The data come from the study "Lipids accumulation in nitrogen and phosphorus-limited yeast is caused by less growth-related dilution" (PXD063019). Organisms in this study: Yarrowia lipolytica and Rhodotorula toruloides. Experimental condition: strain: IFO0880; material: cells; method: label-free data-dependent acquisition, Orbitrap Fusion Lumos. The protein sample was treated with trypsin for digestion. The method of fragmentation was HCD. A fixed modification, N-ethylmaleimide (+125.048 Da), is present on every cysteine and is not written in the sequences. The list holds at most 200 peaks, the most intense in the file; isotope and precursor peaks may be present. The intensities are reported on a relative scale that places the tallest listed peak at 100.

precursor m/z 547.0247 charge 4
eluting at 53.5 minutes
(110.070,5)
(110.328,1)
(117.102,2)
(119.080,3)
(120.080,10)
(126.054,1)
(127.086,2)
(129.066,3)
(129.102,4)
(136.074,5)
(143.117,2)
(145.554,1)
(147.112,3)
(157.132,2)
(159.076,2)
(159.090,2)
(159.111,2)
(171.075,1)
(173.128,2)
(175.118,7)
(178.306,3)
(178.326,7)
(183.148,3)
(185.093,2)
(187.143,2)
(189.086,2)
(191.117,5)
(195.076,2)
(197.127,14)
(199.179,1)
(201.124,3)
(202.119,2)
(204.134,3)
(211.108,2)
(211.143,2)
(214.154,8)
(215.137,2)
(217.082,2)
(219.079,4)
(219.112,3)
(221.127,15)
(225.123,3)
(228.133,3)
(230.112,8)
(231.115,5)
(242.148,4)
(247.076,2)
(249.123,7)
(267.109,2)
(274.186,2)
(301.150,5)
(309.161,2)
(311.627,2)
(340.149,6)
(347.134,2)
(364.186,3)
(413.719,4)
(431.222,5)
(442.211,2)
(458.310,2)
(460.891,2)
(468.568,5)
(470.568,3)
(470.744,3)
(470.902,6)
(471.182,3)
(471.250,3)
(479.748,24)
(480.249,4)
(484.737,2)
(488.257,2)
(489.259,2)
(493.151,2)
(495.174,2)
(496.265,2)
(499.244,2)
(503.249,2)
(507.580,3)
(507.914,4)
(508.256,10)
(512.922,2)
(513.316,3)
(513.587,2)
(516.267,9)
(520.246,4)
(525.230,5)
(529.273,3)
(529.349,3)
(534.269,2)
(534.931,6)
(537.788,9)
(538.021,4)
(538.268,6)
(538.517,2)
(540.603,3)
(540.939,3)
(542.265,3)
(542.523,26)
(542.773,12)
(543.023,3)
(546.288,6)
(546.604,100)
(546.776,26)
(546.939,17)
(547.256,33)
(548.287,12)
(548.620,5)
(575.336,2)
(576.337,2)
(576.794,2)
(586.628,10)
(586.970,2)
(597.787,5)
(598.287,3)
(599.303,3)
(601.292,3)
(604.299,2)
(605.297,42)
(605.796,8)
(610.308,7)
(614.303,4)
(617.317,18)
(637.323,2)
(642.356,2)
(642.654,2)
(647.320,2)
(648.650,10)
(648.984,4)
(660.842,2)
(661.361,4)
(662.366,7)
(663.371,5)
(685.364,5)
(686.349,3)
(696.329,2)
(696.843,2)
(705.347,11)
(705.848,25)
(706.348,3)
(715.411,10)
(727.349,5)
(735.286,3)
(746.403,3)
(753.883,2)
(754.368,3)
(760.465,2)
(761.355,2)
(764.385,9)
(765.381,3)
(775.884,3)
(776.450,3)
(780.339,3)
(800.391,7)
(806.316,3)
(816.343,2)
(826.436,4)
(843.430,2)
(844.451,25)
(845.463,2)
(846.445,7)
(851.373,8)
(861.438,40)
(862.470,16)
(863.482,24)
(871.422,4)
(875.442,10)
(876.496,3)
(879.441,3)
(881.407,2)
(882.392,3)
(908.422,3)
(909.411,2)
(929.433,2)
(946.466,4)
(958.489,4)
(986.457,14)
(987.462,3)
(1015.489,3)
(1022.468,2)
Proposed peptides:
  QIDADSRPSSLGPPFTGHFR	0.99
Mods: none
Chemical formula: C96H145N29O30
Matched intensity: 34%
Cleavages seen: 12 of 19
Measured neutral mass: 2184.070 Da
Cleavage: one end was not made by the enzyme
What each peak is: y(1) (175.118), y(4) (516.267), y(5) (617.317), y(5)^2 (309.161), y(6) (764.385), y(7) (861.438), y(7)^2 (431.222), y(8) (958.489), y(8)^2 (479.748), y(9)^2 (508.256), y(16)^2 (879.441), y(16)^3 (586.628), y(17)^3 (610.308), y(18)^3 (648.650), y(19)^3 (686.349), b(2) (242.148), b(8)^2 (442.211), b(12)^2 (614.303), y(4)-NH3 (499.244), y(5)-H2O (599.303), y(7)-H2O (843.430), y(8)-H2O^2 (470.744), b(2)-NH3 (225.123), b(3)-NH3 (340.149), b(5)-H2O (525.230), b(10)-H2O^2 (520.246), b(11)-H2O^2 (576.794), b(12)-H2O^2 (605.297), b(15)-H2O^2 (775.884), a(2) (214.154), precursor-H2O^4 (542.523), precursor-NH3^4 (542.773), internal TG (159.076), internal SL-CO (173.128), internal PS (185.093), internal SL (201.124), internal FT-CO (221.127), internal FT (249.123), immonium H (110.070), immonium F (120.080), y(8)-H2O^2 13C (471.250), y(8)^2 13C (480.249), precursor-NH3^4 13C (543.023), b(12)-H2O^2 13C (605.796), y(18)^3 13C (648.984)